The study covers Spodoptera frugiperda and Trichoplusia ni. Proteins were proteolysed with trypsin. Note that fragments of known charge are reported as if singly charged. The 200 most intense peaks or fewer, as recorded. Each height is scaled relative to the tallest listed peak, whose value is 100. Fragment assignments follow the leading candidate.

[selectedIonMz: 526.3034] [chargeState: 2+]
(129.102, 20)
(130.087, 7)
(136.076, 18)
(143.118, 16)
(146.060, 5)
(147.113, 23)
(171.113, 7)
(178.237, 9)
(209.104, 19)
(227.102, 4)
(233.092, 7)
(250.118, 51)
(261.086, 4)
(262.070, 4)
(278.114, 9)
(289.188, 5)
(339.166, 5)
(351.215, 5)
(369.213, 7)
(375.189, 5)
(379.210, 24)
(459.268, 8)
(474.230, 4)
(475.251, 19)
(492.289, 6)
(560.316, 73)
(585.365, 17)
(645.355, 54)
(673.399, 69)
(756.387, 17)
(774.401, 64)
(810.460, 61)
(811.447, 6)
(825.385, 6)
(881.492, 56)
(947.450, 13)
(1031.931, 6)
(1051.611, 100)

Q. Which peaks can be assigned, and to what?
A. a2 at 143.12, b2 at 171.11, a4 at 351.22, b4 at 379.21, y5 at 459.27, b5 at 492.29, y6 at 560.32, y7 at 673.40, y8 at 810.46, y9 at 881.49

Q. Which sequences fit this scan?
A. {"AVAHITGGGLR": 0.99}